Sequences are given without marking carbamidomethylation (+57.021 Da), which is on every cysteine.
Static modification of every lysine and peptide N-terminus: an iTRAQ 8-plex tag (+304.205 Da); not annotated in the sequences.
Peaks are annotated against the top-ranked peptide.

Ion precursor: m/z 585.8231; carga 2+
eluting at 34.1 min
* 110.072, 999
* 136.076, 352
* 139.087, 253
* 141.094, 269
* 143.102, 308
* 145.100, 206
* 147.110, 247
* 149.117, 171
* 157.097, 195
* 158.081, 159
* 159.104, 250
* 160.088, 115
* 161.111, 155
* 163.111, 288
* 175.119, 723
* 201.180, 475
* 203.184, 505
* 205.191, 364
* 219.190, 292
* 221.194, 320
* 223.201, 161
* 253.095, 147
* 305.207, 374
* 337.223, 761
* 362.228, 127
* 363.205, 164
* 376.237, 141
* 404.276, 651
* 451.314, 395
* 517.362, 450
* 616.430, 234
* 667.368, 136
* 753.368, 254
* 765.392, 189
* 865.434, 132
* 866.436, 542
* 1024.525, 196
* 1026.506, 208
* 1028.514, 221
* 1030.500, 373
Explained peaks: y(1) = 175.12, y(7) = 765.39, b(4) = 667.37
Top hit: TGFGISER [fairly confident]
Calculated mass: 1169.6347 Da | Mass error: -2.6 ppm | Share of listed intensity explained: 8% | Precursor neutral mass: 1169.632 Da | Stretches of unproven order: G2-G4, I5-E7

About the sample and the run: Organism(s): Sus scrofa domesticus. Sample details: run type: fraction series; strain: Duroc x Landrace x Large White crossbred; material: longissimus dorsi skeletal muscle; multiplexed diets: control (1.31% lysine), lysine deficiency (0.83% lysine), lysine rescue, pooled reference; fraction: 14. Digestion: trypsin. The instrument was Orbitrap Fusion, and the fragmentation method was HCD.